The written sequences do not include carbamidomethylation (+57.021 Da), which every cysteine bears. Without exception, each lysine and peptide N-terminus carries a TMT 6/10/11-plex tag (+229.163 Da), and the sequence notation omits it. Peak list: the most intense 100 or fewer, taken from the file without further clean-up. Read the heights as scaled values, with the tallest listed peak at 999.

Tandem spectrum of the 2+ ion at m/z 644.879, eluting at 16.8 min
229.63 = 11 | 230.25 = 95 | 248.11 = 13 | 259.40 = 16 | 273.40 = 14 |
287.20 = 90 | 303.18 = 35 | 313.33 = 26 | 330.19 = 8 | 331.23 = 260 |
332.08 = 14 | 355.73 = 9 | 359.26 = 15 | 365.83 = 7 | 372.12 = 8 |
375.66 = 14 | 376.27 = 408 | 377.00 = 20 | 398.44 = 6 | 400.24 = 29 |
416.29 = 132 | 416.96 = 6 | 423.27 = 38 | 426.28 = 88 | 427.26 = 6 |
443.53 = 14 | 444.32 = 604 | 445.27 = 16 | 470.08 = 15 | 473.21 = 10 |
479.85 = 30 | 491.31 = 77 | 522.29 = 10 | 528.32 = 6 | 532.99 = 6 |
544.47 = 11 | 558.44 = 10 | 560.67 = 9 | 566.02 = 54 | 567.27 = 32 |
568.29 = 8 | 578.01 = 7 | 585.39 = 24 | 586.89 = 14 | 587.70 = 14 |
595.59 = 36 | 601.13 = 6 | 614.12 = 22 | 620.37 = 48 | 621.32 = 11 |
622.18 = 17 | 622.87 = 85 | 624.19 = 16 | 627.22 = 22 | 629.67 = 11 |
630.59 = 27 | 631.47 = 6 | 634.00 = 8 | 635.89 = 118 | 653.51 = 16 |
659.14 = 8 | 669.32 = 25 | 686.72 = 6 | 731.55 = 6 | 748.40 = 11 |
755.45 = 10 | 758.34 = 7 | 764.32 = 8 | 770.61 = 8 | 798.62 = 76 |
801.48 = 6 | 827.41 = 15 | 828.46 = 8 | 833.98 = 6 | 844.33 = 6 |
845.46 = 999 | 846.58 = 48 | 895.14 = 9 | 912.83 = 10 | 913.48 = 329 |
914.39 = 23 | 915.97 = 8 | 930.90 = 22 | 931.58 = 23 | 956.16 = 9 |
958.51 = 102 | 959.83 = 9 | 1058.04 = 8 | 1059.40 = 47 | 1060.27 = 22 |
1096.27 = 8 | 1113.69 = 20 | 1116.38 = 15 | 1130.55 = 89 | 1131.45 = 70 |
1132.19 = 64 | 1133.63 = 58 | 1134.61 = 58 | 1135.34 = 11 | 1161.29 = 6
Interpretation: TIPQEDK
Chance of being right: 0.99
Modified residues: only the fixed ones | Calculated mass: 1287.7440 Da | Backbone bonds with an ion: 5 of 6 | Order not shown by the fragments: P3-Q4
Peak labels: {"845.46": "y5", "444.32": "b2", "376.27": "y1", "913.48": "b6", "331.23": "b1", "416.29": "a2", "635.89": "precursor-H2O^2+", "958.51": "y6", "426.28": "b2-H2O", "491.31": "y2", "620.37": "y3", "846.58": "y5 iso1", "423.27": "y5^2+", "303.18": "a1", "479.85": "y6^2+", "669.32": "b4", "914.39": "b6 iso1", "445.27": "b2 iso1", "621.32": "y3 iso1", "427.26": "b2-H2O iso1"}

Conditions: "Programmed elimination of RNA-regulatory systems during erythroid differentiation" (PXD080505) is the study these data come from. Species listed for the study: Homo sapiens and Mus musculus. Sample conditions: material: sorted blood reticulocytes; method: TMT multiplexed, SPS-MS3 with FAIMS; fraction: BPRP fraction 12. The enzyme used for digestion was trypsin. Fragmentation was done with CID. The fragment scans are low resolution (about ±0.5 m/z).